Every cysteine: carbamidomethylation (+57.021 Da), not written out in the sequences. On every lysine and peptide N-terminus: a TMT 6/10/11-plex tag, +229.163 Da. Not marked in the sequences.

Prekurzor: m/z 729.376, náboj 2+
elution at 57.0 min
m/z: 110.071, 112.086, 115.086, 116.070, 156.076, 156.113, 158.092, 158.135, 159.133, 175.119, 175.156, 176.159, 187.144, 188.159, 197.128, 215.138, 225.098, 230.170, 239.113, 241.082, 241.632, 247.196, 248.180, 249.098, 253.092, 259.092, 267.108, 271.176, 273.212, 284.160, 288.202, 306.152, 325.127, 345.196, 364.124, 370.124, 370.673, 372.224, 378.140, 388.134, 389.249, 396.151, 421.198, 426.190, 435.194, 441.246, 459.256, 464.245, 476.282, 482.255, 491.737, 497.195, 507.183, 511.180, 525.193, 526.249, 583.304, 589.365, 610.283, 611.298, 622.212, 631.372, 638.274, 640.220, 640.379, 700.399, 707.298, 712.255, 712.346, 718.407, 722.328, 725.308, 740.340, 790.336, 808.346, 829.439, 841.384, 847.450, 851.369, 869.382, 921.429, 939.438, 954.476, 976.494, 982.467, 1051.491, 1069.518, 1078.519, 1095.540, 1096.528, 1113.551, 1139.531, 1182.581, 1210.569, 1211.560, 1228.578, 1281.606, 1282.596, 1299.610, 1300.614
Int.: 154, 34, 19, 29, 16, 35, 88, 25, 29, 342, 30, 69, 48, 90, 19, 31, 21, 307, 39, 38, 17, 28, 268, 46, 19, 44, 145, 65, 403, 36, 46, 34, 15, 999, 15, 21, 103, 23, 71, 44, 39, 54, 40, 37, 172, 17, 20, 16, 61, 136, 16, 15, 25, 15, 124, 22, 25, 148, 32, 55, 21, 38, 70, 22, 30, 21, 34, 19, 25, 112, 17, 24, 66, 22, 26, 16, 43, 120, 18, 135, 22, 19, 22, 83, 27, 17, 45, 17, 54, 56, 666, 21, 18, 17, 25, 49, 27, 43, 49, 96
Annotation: y1 +R at 175.119, y2 +L at 288.202, y3 +T at 389.249, y4 +S at 476.282, y5 +I at 589.365, y6 +E at 718.407, y7 +E at 847.450, y8 +E at 976.494, y9 +H at 1113.551, b1 +N(deam) at 345.196, b2 +H at 482.255, b3 +E at 611.298, b4 +E at 740.340, b5 +E at 869.382, b5^2+ at 435.194, b6 +I at 982.467, b6^2+ at 491.737, y1-NH3 at 158.092, y2-NH3 at 271.176, y3-NH3 at 372.224, y4-NH3 at 459.256, y6-H2O at 700.399, y7-H2O at 829.439, y9-H2O at 1095.540, y9-NH3 at 1096.528, b2-H2O at 464.245, b4-H2O at 722.328, b5-H2O at 851.369, b5-H2O^2+ at 426.190, b7-H2O at 1051.491, b7-H2O^2+ at 526.249, a3 at 583.304, a4 at 712.346, a5 at 841.384, a6 at 954.476, internal TL-CO at 187.144, internal TL-H2O at 197.128, internal TL at 215.138, internal HE-CO at 239.113, internal EE-H2O at 241.082, internal HE-H2O at 249.098, internal EE at 259.092, internal HE at 267.108, internal EEE-H2O at 370.124, internal HEE-H2O at 378.140, internal EEE at 388.134, internal HEE at 396.151, internal HEEE at 525.193, H immonium at 110.071, R-NH3 immonium at 112.086, cleaved tag at 230.170
Suggested sequence: N(deam)HEEEISTLR
ID confidence: very high
PTMs: deamidation on N1 | Calculated mass: 1456.7361 Da | Cleavages seen: 9 of 9 | Protein: Keratin, type I cytoskeletal 19 (KRT19, P08727) | Taxon: Homo sapiens | Precursor neutral mass: 1456.737 Da | Order not shown by the fragments: none

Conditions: Species of origin: Homo sapiens. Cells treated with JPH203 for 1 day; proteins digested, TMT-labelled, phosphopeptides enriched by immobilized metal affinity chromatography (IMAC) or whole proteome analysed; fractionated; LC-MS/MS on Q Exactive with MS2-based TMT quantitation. Experimental condition: strain: KKU-213; material: biliary tract cancer cells; extract: whole proteome. Protease for the digest: trypsin. What were the spectra measured on? Q Exactive.